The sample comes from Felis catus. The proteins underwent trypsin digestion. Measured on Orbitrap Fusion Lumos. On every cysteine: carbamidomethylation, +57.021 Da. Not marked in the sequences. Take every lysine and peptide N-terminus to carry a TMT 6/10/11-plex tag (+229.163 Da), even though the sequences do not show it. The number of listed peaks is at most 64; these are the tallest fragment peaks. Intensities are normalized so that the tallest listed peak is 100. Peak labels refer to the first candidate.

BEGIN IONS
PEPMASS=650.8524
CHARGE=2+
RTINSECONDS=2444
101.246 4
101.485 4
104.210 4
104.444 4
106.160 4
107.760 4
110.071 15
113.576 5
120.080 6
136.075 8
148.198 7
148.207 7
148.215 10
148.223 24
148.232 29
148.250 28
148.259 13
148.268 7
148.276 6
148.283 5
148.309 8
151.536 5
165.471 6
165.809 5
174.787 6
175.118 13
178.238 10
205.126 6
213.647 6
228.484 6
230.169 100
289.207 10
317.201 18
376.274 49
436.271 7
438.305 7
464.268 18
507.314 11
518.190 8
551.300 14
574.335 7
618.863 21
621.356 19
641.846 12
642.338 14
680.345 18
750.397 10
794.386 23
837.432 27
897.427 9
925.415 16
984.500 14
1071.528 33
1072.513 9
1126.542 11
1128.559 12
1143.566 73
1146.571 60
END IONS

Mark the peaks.
376.274 (y1 +K) | 507.314 (y2 +M) | 621.356 (y3 +N) | 750.397 (y4 +E) | 837.432 (y5 +S) | 984.500 (y6 +F) | 317.201 (b1 +S) | 464.268 (b2 +F) | 551.300 (b3 +S) | 680.345 (b4 +E) | 794.386 (b5 +N) | 289.207 (a1) | 436.271 (a2) | 641.846 (parent-H2O 2+) | 642.338 (parent-NH3 2+) | 120.080 (imm. F) | 230.169 (tag ion)

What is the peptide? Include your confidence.
1. SFSENMK, 0.99

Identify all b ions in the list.
b1, b2, b3, b4 and b5.

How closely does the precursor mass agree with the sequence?
Error in ppm: +0.3 (calculated m/z 650.8522).